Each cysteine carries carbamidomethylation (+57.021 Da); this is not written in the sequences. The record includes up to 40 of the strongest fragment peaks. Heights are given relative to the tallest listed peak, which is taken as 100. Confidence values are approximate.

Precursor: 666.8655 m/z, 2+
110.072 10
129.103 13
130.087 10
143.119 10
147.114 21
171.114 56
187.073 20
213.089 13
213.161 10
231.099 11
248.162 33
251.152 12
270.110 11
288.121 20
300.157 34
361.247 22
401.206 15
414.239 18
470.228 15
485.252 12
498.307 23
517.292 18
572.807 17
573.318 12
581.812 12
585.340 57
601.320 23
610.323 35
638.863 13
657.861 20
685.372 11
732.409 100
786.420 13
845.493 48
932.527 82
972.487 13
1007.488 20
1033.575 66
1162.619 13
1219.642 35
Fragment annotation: y1 147.114; y2 248.162; y3 361.247; y4 498.307; y5 585.340; y6 732.409; y7 845.493; y8 932.527; y9 1033.575; y9(2+) 517.292; y10 1162.619; y10(2+) 581.812; y11 1219.642; y11(2+) 610.323; b2 171.114; b3 300.157; b4 401.206; b6 601.320; b9 972.487; y1-H2O 129.103; y1-NH3 130.087; y10-H2O(2+) 572.807; b5-H2O 470.228; a2 143.119; precursor-H2O(2+) 657.861; int GE 187.073; int ET-H2O 213.089; int ET 231.099; int HL 251.152; int GET-H2O 270.110; int GET 288.121; int LFSH 485.252; H immonium 110.072
First choice: LGETSLFSHLTK
Est. probability: 99%
PTMs: none
Protein match: Toll-like receptor 2 (TLR2, O60603)
Position in protein: 139-150
Precursor neutral mass: 1331.716 Da
Residues whose order the peaks leave open: none

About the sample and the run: organism=Homo sapiens. The data were collected using HCD fragmentation.